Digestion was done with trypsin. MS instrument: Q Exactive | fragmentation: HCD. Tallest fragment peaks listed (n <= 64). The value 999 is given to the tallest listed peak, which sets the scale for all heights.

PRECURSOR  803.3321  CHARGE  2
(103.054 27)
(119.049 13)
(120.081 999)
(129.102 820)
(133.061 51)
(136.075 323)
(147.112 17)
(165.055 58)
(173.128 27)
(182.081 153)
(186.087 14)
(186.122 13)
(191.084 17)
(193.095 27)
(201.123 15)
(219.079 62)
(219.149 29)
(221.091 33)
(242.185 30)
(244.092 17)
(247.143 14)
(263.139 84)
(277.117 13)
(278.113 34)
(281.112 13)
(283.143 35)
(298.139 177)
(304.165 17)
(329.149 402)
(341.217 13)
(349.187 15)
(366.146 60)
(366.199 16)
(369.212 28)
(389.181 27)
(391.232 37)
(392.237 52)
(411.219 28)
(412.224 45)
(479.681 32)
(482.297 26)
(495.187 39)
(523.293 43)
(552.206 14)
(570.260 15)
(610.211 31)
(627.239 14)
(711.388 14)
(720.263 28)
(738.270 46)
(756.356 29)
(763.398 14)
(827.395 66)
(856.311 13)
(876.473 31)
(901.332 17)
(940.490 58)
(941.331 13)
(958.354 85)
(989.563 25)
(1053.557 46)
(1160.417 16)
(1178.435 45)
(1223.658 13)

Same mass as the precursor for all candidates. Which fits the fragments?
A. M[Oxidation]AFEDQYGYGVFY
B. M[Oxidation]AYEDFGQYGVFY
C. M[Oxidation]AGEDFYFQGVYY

It's A: M[Oxidation]AFEDQYGYGVFY.

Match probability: 99%
Ion assignments: 120.08 [Imm-F] | 136.08 [Imm-Y] | 182.08 [y1] | 191.08 [a2] | 193.10 [int(YG-CO)] | 219.08 [b2] | 219.15 [int(VF-CO)] | 221.09 [int(YG)] | 244.09 [int(DQ)] | 247.14 [int(VF)] | 277.12 [int(FE)] | 278.11 [int(GYG)] | 304.17 [int(GVF)] | 329.15 [y2] | 366.15 [b3] | 495.19 [b4] | 610.21 [b5] | 720.26 [b6-H2O] | 738.27 [b6] | 901.33 [b7] | 941.33 [b8-NH3] | 958.35 [b8] | 1160.42 [b10-H2O] | 1178.44 [b10]